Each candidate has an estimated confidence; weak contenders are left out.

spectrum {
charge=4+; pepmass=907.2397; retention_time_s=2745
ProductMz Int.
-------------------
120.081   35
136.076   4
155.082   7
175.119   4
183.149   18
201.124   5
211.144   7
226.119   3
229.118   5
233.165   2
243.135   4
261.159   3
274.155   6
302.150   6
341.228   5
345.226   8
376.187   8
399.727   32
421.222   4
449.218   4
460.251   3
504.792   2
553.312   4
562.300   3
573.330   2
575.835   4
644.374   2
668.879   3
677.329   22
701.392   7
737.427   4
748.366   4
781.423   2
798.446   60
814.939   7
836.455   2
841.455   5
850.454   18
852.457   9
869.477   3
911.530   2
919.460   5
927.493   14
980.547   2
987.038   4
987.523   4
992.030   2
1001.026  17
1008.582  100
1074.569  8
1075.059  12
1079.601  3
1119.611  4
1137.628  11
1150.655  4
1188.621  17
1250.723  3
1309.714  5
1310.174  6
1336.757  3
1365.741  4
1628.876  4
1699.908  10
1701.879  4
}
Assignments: Imm-F 120.081, Imm-Y 136.076, int(PG) 155.082, y1 175.119, int(PI-CO) 183.149, int(DL-CO) 201.124, int(PI) 211.144, int(APG) 226.119, int(DL) 229.118, int(FL-CO) 233.165, int(LE) 243.135, int(FL) 261.159, int(PGF) 302.150, b3 341.228, y3 345.226, int(FLD) 376.187, y8 2+ 399.727, int(PGFF) 449.218, y4 460.251, y10 2+ 504.792, b5 553.312, int(PGFFL) 562.300, y5 573.330, b11 2+ 575.835, y6 644.374, b13 2+ 668.879, int(PGFFLD) 677.329, y7 701.392, b7 737.427, y8-NH3 781.423, y8 798.446, b15 2+ 814.939, b16-H2O 2+ 841.455, b16 2+ 850.454, b8 852.457, y9 911.530, b18 2+ 927.493, b9 980.547, y28 3+ 987.523, b19-H2O 2+ 992.030, b19 2+ 1001.026, y10 1008.582, b20 2+ 1074.569, b10 1079.601, y11-H2O 1119.611, y11 1137.628, b11 1150.655, b22 2+ 1188.621, y12 1250.723, b13 1336.757, y13 1365.741, b15 1628.876, b16 1699.908
Call: ALRPDLADKVASVYEAPGFFLDLEPIPGALDAVR, probability 0.99
Elemental formula: C167H261N41O49; Precursor mass error: +2.9 ppm; Bond coverage: 26 of 33; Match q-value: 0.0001; Measured neutral mass: 3624.930 Da

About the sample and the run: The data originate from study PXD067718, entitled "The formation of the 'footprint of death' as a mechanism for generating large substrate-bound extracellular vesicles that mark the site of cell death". The sample was obtained from Homo sapiens. Proteolysis was carried out with trypsin. Instrument: Orbitrap Eclipse; fragmentation: HCD.